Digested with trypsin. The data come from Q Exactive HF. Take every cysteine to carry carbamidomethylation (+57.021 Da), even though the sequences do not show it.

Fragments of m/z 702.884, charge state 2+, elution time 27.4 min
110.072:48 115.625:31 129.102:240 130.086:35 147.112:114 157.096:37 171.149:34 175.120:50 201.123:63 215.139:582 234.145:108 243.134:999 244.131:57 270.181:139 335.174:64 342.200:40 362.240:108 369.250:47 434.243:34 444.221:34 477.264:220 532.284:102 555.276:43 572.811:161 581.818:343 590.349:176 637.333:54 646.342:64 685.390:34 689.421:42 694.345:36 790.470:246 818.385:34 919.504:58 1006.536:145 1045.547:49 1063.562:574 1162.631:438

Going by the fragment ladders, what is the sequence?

A neutral mass of 1403.753 Da follows from the precursor at m/z 702.884 with charge 2+.

Reading from the C-terminal end, the y series starts at water plus a proton (19.018):
y1 147.112: +128.094 = K
y2 234.145: +87.033 = S
y3 362.240: +128.095 = K
y4 477.264: +115.024 = D
y5 590.349: +113.085 = L/I
y6 689.421: +99.072 = V
y7 790.470: +101.049 = T
y8 919.504: +129.034 = E
y9 1006.536: +87.032 = S
y10 1063.562: +57.026 = G
y11 1162.631: +99.069 = V
Going from the last y ion to the whole peptide (MH+): 242.13 = maybe E + L/I, or K + N; order not shown

b ions, from the N-terminus, starting at a proton (1.007):
b2 243.134: +242.127 = maybe E + L/I, or K + N; order not shown
b3 342.200: +99.066 = V

Sequence with mass gaps: <gap 242.127>VGSETVLDKSK. Leu and Ile weigh the same, so both are written L.

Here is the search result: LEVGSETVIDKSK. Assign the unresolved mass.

The gap of 242.127 is LE, calculated 242.127.
Peptide mass: 1403.751 Da (calculated).

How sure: 0.99
Fragment assignments:
* 129.102 = y1-H2O+
* 130.086 = y1-NH3+
* 147.112 = y1+
* 157.096 = internal VG
* 201.123 = internal TV
* 215.139 = a2+
* 234.145 = y2+
* 243.134 = b2+
* 342.200 = b3+
* 362.240 = y3+
* 477.264 = y4+
* 532.284 = y10++
* 572.811 = y11-H2O++
* 581.818 = y11++
* 590.349 = y5+
* 637.333 = y12-H2O++
* 646.342 = y12++
* 689.421 = y6+
* 790.470 = y7+
* 919.504 = y8+
* 1006.536 = y9+
* 1045.547 = y10-H2O+
* 1063.562 = y10+
* 1162.631 = y11+